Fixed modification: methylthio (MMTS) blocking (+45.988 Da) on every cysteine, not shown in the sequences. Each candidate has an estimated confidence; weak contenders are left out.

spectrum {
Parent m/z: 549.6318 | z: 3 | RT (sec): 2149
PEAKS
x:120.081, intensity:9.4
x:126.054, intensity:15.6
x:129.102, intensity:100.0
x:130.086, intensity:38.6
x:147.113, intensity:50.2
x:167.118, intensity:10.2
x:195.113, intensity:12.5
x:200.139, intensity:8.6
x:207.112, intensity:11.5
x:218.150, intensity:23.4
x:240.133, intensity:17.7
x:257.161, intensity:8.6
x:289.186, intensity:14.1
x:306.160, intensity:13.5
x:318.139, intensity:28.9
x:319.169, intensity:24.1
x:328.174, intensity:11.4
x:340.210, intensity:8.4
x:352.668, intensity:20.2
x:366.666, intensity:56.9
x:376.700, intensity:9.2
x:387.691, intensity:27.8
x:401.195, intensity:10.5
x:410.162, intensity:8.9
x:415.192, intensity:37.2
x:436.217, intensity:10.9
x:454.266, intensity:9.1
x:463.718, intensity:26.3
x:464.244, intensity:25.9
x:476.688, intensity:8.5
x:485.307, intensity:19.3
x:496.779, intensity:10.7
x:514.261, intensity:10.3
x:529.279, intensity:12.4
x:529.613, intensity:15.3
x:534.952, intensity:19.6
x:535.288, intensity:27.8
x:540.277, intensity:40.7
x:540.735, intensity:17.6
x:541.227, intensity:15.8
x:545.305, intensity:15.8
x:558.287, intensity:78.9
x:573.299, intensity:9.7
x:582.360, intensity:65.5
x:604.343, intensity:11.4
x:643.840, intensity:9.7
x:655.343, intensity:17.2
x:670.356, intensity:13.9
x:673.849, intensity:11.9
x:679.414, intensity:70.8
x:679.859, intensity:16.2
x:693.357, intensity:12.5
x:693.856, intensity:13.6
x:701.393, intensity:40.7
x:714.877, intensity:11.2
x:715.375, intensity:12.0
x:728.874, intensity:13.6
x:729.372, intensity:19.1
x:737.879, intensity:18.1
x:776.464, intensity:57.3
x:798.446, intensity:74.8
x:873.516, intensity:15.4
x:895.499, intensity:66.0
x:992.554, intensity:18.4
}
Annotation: nothing assigned
Match: not identified

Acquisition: The sample derives from Marchantia polymorpha. Enzyme used for proteolysis: trypsin. MS2 spectra: HCD, acquired on Orbitrap Exploris 480.